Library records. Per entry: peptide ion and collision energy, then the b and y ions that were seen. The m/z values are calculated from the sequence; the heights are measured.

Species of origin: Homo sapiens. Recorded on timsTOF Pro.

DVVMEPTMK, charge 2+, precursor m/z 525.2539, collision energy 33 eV
379.201 / 41% "y3";
476.254 / 100% "y4";
605.296 / 22% "y5";
736.337 / 47% "y6";
835.405 / 45% "y7"

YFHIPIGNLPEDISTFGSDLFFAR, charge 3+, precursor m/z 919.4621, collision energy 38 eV
448.198 / 37% "b3";
471.745 / 76% "b8²⁺";
540.293 / 46% "y4";
561.282 / 77% "b4";
653.377 / 93% "y5";
658.335 / 48% "b5";
698.848 / 86% "b12²⁺";
755.390 / 63% "b13²⁺";
768.404 / 14% "y6";
771.419 / 24% "b6";
828.440 / 50% "b7";
851.410 / 54% "y15²⁺";
855.436 / 30% "y7";
912.457 / 100% "y8";
922.965 / 46% "b16²⁺";
1055.567 / 26% "b9";
1059.526 / 44% "y9";
1109.047 / 46% "b20²⁺";
1155.094 / 26% "y21²⁺";
1160.573 / 24% "y10";
1182.581 / 60% "b21²⁺";
1247.605 / 42% "y11"

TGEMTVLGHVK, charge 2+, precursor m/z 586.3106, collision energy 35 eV
246.181 / 48% "y2";
288.119 / 80% "b3";
383.240 / 54% "y3";
419.159 / 32% "b4";
440.262 / 100% "y4";
520.207 / 42% "b5";
553.346 / 59% "y5";
652.414 / 59% "y6";
753.462 / 65% "y7";
884.502 / 38% "y8";
1013.545 / 31% "y9";
1025.508 / 36% "b10"

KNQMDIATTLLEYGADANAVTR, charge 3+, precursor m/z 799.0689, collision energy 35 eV
558.790 / 100% "b10²⁺";
560.315 / 62% "y5";
617.271 / 54% "b5";
747.383 / 59% "y14²⁺";
801.392 / 38% "b7";
817.416 / 72% "y8";
874.438 / 20% "y9";
1037.501 / 54% "y10";
1166.544 / 26% "y11";
1358.698 / 49% "b12"

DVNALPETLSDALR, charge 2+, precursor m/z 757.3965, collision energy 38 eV
215.103 / 46% "b2";
329.146 / 45% "b3";
359.240 / 32% "y3";
400.183 / 100% "b4";
474.267 / 27% "y4";
513.267 / 32% "b5";
561.299 / 31% "y5";
674.383 / 20% "y6";
775.431 / 51% "y7";
904.473 / 18% "y8";
1001.526 / 73% "y9";
1114.610 / 34% "y10";
1185.647 / 17% "y11"

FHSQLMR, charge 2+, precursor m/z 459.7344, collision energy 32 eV
285.135 / 42% "b2";
306.159 / 100% "y2";
372.167 / 53% "b3";
419.243 / 32% "y3";
547.302 / 37% "y4";
634.334 / 26% "y5";
771.393 / 52% "y6"

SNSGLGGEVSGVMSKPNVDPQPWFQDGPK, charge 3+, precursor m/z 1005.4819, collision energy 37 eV
301.187 / 35% "y3";
544.273 / 69% "y5";
600.296 / 91% "y10²⁺";
702.305 / 100% "b8";
812.891 / 93% "y14²⁺";
850.917 / 64% "b18²⁺";
876.939 / 82% "y15²⁺";
888.406 / 76% "b10";
908.431 / 68% "b19²⁺";
920.455 / 52% "y16²⁺";
1044.496 / 56% "b12";
1064.020 / 51% "y19²⁺";
1102.532 / 61% "y9";
1107.536 / 56% "y20²⁺";
1157.070 / 69% "y21²⁺";
1175.536 / 73% "b13";
1199.584 / 26% "y10";
1250.102 / 66% "y23²⁺";
1278.613 / 88% "y24²⁺";
1363.666 / 54% "y26²⁺"